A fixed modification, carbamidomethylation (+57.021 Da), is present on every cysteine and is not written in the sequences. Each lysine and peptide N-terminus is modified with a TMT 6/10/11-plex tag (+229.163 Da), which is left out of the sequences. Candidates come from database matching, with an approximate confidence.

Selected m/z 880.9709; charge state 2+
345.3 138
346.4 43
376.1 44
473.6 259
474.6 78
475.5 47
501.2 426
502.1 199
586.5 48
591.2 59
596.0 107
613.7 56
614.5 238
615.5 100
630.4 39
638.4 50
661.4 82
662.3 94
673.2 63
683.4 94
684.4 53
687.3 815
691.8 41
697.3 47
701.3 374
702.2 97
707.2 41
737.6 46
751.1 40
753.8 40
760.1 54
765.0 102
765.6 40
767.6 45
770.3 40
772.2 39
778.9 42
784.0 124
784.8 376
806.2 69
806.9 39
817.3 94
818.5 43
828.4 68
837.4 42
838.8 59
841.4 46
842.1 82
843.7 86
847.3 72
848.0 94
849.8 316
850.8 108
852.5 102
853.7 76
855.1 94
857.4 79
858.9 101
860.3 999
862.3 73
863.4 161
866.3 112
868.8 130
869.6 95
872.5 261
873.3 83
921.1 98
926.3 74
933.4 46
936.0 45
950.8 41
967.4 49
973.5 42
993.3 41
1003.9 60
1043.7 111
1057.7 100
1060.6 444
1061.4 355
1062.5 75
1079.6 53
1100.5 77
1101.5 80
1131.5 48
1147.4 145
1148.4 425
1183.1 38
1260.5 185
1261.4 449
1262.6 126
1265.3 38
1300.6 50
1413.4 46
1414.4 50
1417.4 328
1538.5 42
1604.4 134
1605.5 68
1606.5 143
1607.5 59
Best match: DGVLSPSSQAQLSSR - fairly high, 90%
PTMs: only the fixed ones
Chemical formula: C70[13C]4H126N21[15N]O27
Precursor error: +0.3 ppm
Bond coverage: 5 of 14
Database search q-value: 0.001
Protein: Ubiquitin-conjugating enzyme E2 variant 3 (Uevld, Q3U1V6)
Protein positions: 361-375
Organism: Mus musculus
Order not fixed by the main ion series: G2-V3, P6-Q9, A10-R15
Interpreted peaks:
mz,ion
345.3,b1
501.2,b3
614.5,b4
615.5,b4 isotope
661.4,y6
673.2,a5
683.4,b5-H2O
684.4,b5-H2O isotope
701.3,b5
702.2,b5 isotope
770.3,a6
857.4,a7
1060.6,y10
1061.4,y10 isotope
1100.5,b9
1147.4,y11
1260.5,y12

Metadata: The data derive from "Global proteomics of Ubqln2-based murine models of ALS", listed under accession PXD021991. Organisms in this study: Homo sapiens and Mus musculus. Experimental condition: material: hippocampus; tmt channels: Ubqln2 knockout and wild type littermates mixed; method: TMT10-plex SPS-MS3, Orbitrap Fusion; fraction: 1. Cleavage enzyme: trypsin. MS/MS fragmentation: CID. Fragment tolerance: 0.5 m/z.